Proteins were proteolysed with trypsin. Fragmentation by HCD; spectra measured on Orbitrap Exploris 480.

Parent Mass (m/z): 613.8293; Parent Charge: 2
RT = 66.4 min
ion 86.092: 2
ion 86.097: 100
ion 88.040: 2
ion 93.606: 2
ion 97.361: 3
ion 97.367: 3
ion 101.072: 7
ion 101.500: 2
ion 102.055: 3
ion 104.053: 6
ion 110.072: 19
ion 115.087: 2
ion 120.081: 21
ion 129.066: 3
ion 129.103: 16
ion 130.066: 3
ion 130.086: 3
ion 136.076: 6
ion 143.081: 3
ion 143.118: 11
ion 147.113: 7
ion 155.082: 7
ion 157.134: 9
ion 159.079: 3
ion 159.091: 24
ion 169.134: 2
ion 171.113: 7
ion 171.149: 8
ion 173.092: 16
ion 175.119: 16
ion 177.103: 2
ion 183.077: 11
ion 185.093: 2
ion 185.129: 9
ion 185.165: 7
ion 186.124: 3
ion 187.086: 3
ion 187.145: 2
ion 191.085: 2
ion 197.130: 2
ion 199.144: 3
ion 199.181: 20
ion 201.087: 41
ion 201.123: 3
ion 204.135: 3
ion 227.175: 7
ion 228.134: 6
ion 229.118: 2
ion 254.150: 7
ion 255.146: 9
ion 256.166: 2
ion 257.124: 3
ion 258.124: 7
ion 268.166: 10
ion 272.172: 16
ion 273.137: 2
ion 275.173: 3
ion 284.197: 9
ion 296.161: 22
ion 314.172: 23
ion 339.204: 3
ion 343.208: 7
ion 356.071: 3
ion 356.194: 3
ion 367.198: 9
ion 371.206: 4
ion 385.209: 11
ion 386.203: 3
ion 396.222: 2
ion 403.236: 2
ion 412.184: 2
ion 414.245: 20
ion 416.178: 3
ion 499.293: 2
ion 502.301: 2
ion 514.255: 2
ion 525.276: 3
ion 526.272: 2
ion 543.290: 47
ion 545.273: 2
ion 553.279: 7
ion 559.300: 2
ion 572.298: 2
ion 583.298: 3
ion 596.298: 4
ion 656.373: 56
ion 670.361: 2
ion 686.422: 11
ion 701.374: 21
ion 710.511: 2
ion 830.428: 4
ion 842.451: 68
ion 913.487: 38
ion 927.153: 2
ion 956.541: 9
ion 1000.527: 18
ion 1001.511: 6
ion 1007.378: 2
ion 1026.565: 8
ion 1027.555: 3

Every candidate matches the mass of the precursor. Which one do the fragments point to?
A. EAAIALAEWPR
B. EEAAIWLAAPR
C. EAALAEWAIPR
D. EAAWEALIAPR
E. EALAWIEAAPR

The answer is E, EALAWIEAAPR. The number of matched b and y ions is 6 for A, 5 for B, 6 for C, 5 for D and 12 for E.

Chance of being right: 99%
Assignments: {"86.10": "imm L/I", "842.45": "y7", "656.37": "y6", "543.29": "y5", "201.09": "b2", "913.49": "y8", "159.09": "imm W", "314.17": "b3", "296.16": "b3-H2O", "414.25": "y4", "175.12": "y1", "272.17": "y2", "173.09": "a2", "183.08": "b2-H2O", "385.21": "b4", "367.20": "b4-H2O", "255.15": "y2-NH3", "157.13": "internal AL-CO", "185.13": "internal AL", "1026.57": "y9", "553.28": "b5-H2O", "343.21": "y3", "258.12": "internal AW", "371.21": "internal LAW", "102.06": "a1", "525.28": "y5-H2O", "143.08": "internal AA", "256.17": "internal ALA", "115.09": "internal AA-CO"}